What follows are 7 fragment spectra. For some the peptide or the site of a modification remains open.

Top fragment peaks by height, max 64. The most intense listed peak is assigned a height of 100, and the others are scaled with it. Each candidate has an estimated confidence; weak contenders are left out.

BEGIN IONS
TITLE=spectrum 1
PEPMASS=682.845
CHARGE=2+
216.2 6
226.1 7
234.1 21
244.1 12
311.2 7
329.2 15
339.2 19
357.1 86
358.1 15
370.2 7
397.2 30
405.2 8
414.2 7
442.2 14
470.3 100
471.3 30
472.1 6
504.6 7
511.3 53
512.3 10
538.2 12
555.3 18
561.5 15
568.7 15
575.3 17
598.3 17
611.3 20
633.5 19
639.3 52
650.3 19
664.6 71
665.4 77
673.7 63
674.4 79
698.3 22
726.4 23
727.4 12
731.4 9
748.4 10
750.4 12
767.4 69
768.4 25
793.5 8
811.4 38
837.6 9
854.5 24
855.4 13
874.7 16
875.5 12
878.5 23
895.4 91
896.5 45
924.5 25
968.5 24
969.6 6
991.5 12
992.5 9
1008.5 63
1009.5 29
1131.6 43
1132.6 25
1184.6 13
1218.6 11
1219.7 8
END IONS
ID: [Formyl]-NTLLQQQNYSK (85%) or something unlisted (15%)
Calculated monoisotopic mass: 1363.6732 Da; Matched intensity: 65%; Bonds covered: 9 of 10; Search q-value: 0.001; Measured neutral mass: 1363.675 Da
Ion assignments:
234.1	y2
397.2	y3
511.3	y4
639.3	y5
767.4	y6
895.4	y7
1008.5	y8
561.5	y9^2
244.1	b2
357.1	b3
470.3	b4
598.3	b5
726.4	b6
854.5	b7
968.5	b8
1131.6	b9
1218.6	b10
311.2	y5-18^2
991.5	y8-17
226.1	b2-18
339.2	b3-18
329.2	a3
442.2	a4
673.7	prec-18^2
358.1	b3+i
471.3	b4+i
512.3	y4+i
727.4	b6+i
768.4	y6+i
855.4	b7+i
896.5	y7+i
969.6	b8+i
992.5	y8-17+i
1009.5	y8+i
1132.6	b9+i
1219.7	b10+i

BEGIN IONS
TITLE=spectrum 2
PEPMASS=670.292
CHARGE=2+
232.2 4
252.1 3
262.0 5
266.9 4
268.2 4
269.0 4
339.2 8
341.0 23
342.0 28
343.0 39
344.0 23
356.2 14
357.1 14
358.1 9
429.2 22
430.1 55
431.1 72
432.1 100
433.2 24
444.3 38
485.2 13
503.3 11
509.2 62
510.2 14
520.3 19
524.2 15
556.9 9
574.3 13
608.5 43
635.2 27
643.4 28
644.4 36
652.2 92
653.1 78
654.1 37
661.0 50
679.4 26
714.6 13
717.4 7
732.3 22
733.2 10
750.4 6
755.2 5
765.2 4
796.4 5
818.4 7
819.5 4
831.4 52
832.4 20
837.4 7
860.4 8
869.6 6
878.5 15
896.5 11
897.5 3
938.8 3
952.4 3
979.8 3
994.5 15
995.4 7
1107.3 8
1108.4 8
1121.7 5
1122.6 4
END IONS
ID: [Formyl]-EESESAAVYNGR (45%) or EES[Formyl]ESAAVYNGR (40%) or something unlisted (15%)
Too few site-determining ions to place the modification firmly.
Measured neutral mass: 1338.569 Da
Ion assignments, taking the likeliest candidate:
232.2	y2
509.2	y4
608.5	y5
679.4	y6
750.4	y7
837.4	y8
503.3	b4
732.3	b7
831.4	b8
994.5	b9
1108.4	b10
356.2	b3-18
485.2	b4-18
510.2	y4+i
733.2	b7+i
832.4	b8+i
995.4	b9+i

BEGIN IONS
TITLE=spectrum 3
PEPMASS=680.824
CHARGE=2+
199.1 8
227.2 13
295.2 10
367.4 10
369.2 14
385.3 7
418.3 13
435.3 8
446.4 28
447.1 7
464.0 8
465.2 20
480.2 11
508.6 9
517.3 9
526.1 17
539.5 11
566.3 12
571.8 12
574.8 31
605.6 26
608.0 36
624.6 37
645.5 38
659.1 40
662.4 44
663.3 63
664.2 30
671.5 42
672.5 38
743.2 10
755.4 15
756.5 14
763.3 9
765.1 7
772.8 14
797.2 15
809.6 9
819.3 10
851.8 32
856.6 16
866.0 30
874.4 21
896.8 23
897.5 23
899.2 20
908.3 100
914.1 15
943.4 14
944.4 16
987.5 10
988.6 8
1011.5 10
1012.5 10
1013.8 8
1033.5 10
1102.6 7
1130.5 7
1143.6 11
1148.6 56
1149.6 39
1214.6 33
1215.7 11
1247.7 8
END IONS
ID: IVDDYWESLAK + a sodium ion in place of a proton (+21.982 Da) (site open) (90%)
Measured neutral mass: 1359.633 Da
Ion assignments:
418.3	y4
367.4	y6^2
1033.5	y8
517.3	y8^2
1148.6	y9
574.8	y9^2
1247.7	y10
624.6	y10^2
465.2	b4
943.4	b7
1143.6	b9
1214.6	b10
1130.5	y9-18
447.1	b4-18
1012.5	b8-18
671.5	prec-18^2
1149.6	y9+i
1215.7	b10+i

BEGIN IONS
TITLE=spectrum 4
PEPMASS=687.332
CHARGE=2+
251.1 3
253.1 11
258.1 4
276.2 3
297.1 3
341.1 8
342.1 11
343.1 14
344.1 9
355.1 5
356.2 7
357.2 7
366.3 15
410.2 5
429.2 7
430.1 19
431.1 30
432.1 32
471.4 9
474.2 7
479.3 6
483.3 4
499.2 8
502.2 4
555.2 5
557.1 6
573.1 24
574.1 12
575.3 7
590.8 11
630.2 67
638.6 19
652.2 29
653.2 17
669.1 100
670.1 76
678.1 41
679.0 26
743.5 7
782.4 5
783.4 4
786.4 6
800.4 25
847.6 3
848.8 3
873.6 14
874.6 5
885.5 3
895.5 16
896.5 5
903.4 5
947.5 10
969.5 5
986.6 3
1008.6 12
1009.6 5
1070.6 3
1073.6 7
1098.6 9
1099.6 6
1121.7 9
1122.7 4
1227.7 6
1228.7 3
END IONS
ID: DHLIIEPEEEK with a sodium ion in place of a proton (+21.982 Da) (unlocalised) (90%)
Measured neutral mass: 1372.649 Da
Ion assignments:
276.2	y2
782.4	y6
895.5	y7
1008.6	y8
1121.7	y9
630.2	y10^2
253.1	b2
366.3	b3
479.3	b4
947.5	b8
1098.6	b9
1227.7	b10
258.1	y2-18
410.2	y3-17
800.4	b7-18
1070.6	a9
678.1	prec-18^2
896.5	y7+i
1009.6	y8+i
1099.6	b9+i
1122.7	y9+i
1228.7	b10+i

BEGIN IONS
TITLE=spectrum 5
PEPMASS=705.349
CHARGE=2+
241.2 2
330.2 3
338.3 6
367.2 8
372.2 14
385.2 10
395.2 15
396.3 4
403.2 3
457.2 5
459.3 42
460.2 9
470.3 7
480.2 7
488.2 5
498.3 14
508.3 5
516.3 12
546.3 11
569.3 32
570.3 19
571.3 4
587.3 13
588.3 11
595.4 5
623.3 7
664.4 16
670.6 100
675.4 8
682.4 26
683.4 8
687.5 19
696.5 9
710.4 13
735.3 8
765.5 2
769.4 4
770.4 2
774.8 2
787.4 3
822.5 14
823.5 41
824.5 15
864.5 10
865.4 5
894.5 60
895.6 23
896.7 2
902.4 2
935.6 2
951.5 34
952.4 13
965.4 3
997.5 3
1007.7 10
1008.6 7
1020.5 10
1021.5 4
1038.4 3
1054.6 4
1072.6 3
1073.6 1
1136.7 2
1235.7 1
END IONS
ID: EGSEIAISS[Formyl]LGYR (90%)
Calculated monoisotopic mass: 1408.6834 Da; Matched intensity: 47%; Bonds covered: 10 of 12; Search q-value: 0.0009; Measured neutral mass: 1408.683 Da
Ion assignments:
338.3	y2
395.2	y3
508.3	y4
623.3	y5
710.4	y6
823.5	y7
894.5	y8
1007.7	y9
1136.7	y10
403.2	b4
516.3	b5
587.3	b6
787.4	b8
902.4	b9
1072.6	b11
1235.7	b12
385.2	b4-18
498.3	b5-18
682.4	b7-18
769.4	b8-18
997.5	b10-18
1054.6	b11-18
488.2	a5
569.3	b6-18 or y10^2
696.5	prec-18^2
396.3	y3+i
683.4	b7-18+i
824.5	y7+i
895.6	y8+i
1008.6	y9+i
1073.6	b11+i

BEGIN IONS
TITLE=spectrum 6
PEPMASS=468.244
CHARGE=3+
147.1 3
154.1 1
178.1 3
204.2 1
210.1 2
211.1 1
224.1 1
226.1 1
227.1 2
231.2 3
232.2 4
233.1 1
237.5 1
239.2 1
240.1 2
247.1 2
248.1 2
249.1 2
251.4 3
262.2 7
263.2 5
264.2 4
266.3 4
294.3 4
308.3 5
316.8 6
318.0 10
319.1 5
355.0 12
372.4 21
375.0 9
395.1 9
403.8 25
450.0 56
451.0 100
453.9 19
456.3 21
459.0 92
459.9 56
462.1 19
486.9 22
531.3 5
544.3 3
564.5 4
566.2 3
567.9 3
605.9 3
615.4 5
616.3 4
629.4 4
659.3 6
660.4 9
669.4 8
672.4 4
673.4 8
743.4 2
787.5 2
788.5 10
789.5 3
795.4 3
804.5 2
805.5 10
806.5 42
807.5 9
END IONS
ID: HHVQIQQ[Deamidated]QQQK (70%) or HHVQIQQQQQ[Deamidated]K (10%) or HHVQIQ[Deamidated]QQQQK (5%) or HHVQIQQQQ[Deamidated]QK (5%)
Too few site-determining ions to place the modification firmly.
Measured neutral mass: 1401.710 Da
Ion assignments, taking the likeliest candidate:
147.1	y1
531.3	y4
660.4	y5
788.5	y6
395.1	y6^2
451.0	y7^2
615.4	b5
308.3	b5^2
743.4	b6
372.4	b6^2
789.5	y6+i

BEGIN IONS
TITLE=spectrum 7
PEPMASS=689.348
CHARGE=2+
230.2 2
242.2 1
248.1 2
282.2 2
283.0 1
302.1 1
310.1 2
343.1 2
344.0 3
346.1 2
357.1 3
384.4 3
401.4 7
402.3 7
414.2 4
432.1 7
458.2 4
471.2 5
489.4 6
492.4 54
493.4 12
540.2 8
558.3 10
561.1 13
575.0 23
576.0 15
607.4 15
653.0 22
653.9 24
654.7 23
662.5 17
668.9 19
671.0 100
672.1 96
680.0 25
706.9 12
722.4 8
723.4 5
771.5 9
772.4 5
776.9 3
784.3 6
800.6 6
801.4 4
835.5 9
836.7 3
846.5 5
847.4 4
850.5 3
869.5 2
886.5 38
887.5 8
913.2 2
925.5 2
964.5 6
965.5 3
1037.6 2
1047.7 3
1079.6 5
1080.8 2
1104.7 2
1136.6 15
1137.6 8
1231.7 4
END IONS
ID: [Carbamidomethyl]-IKDEIDDPFTK (50%) or IKD[Carbamidomethyl]EIDDPFTK (20%) or something unlisted (30%)
Too few site-determining ions to place the modification firmly.
Measured neutral mass: 1376.681 Da
Ion assignments, taking the likeliest candidate:
248.1	y2
492.4	y4
607.4	y5
722.4	y6
835.5	y7
964.5	y8
1079.6	y9
414.2	b3
771.5	b6
886.5	b7
1231.7	b10
869.5	b7-17
493.4	y4+i
772.4	b6+i
836.7	y7+i
887.5	b7+i
1080.8	y9+i

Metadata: The analysed material came from Saccharomyces cerevisiae. The sample was digested using trypsin. Mass spectrometer: Orbitrap Fusion. MS2 resolution: low (0.5 m/z tolerance).